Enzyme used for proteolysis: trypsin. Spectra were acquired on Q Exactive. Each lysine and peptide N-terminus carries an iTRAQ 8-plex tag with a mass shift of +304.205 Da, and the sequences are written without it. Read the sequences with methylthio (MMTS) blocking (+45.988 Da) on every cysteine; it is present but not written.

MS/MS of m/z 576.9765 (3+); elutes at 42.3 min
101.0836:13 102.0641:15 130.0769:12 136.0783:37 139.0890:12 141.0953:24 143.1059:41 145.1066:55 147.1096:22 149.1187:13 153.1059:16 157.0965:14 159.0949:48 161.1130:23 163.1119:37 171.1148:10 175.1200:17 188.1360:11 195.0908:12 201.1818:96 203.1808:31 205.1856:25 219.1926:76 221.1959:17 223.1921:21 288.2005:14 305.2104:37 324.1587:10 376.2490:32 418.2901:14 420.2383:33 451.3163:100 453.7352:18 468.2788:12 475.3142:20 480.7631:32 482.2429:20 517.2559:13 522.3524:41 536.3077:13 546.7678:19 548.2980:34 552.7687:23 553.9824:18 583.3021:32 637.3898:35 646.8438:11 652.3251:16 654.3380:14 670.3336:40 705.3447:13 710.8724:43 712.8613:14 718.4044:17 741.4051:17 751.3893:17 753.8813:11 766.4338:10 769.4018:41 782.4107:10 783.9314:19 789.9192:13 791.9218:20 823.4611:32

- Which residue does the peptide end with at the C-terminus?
  K, lysine.

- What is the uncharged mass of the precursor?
  Taking the proton mass 1.00728 off the m/z and then multiplying by 3 gives 1727.908 Da.

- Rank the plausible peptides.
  {"YDSVHGQ(+0.98)WK": 0.99}

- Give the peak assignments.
  imm Y 136.0783
whole tag 305.2104
y1 451.3163
b5^2+ 453.7352
b1 468.2788
y5^2+ 480.7631
b6^2+ 482.2429
b7^2+ 546.7678
b2 583.3021
y2 637.3898
b3-H2O 652.3251
b3 670.3336
a4 741.4051
b4-H2O 751.3893
y3 766.4338
b4 769.4018
y4 823.4611

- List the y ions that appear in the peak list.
  y1, y2, y3, y4 and y5.

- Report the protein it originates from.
  Glyceraldehyde-3-phosphate dehydrogenase (Lalb_Chr08g0236991, A0A6A4Q4Q5, Lupinus albus), residues 49 to 57; number of other genes with the same peptide: 2.

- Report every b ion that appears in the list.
  b1, b2, b3, b4, b5, b6 and b7.

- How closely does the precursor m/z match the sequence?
  The m/z should be 576.9770 in theory, so the error is -0.9 ppm.